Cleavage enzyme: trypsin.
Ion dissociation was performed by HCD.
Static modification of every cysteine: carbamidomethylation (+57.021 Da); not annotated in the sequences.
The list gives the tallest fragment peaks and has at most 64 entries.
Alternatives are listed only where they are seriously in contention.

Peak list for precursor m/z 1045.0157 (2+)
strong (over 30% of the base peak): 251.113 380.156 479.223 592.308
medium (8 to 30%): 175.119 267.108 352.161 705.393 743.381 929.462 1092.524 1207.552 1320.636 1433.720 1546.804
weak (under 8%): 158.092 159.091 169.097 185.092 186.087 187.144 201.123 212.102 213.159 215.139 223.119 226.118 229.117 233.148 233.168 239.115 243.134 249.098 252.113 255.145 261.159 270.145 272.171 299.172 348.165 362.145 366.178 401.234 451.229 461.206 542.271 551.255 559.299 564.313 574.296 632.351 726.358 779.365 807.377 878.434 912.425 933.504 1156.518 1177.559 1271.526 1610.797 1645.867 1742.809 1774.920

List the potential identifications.
1. (ac)-AHEVILLDYWPSPFGM(ox)R (prob. 0.98)

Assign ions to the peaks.
y1 175.12
y7 807.38
y9 1156.52
y13 1610.80
b2 251.11
b3 380.16
b4 479.22
b5 592.31
b6 705.39
b8 933.50
y1-NH3 158.09
y5-CH4SO 559.30
y7-CH4SO 743.38
y8-CH4SO 929.46
y9-CH4SO 1092.52
y10-CH4SO 1207.55
y11-CH4SO 1320.64
y12-CH4SO 1433.72
y13-CH4SO 1546.80
y14-CH4SO 1645.87
y15-CH4SO 1774.92
b3-H2O 362.15
b5-H2O 574.30
a2 223.12
a3 352.16
a4 451.23
a5 564.31
internal PS 185.09
internal EV-CO 201.12
internal VI 213.16
internal EV 229.12
internal HE-CO 239.12
internal HE-H2O 249.10
internal HE 267.11
internal HEV-H2O 348.17
internal HEV 366.18
immonium W 159.09

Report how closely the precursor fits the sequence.
Theory gives m/z 1045.0142; the error is then +1.4 ppm.